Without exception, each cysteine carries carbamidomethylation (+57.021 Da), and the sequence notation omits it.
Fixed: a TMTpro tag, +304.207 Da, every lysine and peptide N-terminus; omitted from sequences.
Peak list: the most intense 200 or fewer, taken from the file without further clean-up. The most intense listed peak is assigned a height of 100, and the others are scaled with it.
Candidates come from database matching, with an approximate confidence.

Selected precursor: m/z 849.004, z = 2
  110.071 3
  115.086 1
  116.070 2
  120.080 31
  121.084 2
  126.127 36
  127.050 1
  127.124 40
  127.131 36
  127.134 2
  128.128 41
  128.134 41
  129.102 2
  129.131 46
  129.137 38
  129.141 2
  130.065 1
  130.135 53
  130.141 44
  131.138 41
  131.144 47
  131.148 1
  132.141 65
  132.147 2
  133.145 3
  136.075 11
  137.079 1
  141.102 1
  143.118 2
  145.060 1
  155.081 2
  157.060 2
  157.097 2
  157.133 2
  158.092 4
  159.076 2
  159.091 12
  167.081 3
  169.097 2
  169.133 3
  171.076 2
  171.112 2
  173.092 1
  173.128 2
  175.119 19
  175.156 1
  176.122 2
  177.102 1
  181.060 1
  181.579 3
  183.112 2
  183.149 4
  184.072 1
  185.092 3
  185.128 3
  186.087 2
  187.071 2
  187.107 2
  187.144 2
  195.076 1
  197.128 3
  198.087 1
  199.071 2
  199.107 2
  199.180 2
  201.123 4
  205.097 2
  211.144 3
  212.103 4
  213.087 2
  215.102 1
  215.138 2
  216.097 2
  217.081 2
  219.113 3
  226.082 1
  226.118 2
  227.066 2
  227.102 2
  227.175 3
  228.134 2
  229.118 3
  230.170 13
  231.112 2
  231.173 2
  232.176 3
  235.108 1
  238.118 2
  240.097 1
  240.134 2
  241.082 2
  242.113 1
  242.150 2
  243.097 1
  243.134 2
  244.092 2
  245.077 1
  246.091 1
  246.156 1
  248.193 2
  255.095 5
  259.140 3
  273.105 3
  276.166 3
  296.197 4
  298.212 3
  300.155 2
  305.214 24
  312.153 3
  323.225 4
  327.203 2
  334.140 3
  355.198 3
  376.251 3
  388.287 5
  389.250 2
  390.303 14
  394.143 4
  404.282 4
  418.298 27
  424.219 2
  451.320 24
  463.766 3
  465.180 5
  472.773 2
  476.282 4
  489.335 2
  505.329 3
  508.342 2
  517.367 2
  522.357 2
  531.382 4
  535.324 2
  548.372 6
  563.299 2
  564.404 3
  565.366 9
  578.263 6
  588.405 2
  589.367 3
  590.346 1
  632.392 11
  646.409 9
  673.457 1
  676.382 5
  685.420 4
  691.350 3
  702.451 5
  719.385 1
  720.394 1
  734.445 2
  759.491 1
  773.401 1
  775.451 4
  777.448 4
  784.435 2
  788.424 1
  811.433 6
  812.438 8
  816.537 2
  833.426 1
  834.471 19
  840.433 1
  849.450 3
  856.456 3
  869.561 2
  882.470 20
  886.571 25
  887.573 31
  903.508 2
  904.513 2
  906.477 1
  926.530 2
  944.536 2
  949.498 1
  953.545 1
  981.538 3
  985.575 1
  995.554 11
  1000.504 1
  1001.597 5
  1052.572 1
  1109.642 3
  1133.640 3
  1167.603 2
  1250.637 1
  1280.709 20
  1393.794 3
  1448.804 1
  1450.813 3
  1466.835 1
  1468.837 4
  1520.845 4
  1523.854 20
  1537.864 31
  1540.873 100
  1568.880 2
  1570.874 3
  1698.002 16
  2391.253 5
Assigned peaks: y1 at 175.119; y2 at 276.166; y3 at 389.250; y4 at 476.282; y5 at 589.367; y6 at 702.451; y8 at 886.571; y9 at 1001.597; b1 at 418.298; b2 at 565.366; b4 at 811.433; b5 at 882.470; b6 at 995.554; y1-NH3 at 158.092; y2-NH3 at 259.140; y6-NH3 at 685.420; a1 at 390.303; int. AIL at 298.212; int. DAI at 300.155; int. FMD at 394.143; int. FMDA at 465.180; immonium F at 120.080; cleaved tag at 305.214; tag reporter at 126.127; tag reporter at 127.124; tag reporter at 127.131; tag reporter at 127.134; tag reporter at 128.128; tag reporter at 128.134; tag reporter at 129.131; tag reporter at 129.137; tag reporter at 129.141; tag reporter at 130.135; tag reporter at 130.141; tag reporter at 131.138; tag reporter at 131.144; tag reporter at 131.148; tag reporter at 132.141; tag reporter at 132.147; tag reporter at 133.145; immonium F iso1 at 121.084; y1 iso1 at 176.122
Putative peptide: IFMDAILLSLTR, probability 0.99
Molecular formula: C72[13C]7H134N16[15N]2O20S
Calculated monoisotopic mass: 1695.9918 Da
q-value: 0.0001
Protein's organism: Mus musculus
Precursor neutral mass: 1695.993 Da

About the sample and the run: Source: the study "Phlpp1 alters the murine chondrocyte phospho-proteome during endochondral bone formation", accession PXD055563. The sample was taken from Mus musculus. Sample details: material: chondrocytes; extract: total protein (unenriched); fraction: 08. Proteolysis: trypsin. These spectra were measured on Orbitrap Fusion Lumos.